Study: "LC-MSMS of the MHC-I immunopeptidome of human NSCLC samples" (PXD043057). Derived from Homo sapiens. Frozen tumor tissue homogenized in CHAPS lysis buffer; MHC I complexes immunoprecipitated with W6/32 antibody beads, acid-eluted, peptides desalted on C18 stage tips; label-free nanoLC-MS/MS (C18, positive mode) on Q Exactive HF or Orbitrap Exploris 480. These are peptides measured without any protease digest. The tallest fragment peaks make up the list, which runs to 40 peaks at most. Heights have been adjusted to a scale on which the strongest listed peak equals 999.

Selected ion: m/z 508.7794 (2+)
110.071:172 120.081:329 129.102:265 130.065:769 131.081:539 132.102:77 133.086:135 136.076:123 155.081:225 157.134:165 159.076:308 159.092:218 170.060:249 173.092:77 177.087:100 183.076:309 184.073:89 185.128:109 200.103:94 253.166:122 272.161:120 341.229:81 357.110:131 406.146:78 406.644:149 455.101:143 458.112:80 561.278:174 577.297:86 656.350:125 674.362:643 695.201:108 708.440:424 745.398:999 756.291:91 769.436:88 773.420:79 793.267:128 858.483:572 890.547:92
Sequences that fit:
1. SALALRWEA: 99%
Chemical formula: C46H73N13O13 | Bond coverage: 4 of 8 | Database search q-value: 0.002 | Species: Homo sapiens | Stretches of unproven order: S1-A2, R6-A9
Matched peaks: 561.278 [y4] | 674.362 [y5] | 745.398 [y6] | 858.483 [y7] | 159.076 [b2] | 272.161 [b3] | 656.350 [y5-H2O] | 131.081 [a2] | 157.134 [internal AL-CO] | 185.128 [internal AL] | 341.229 [internal ALR] | 159.092 [immonium W]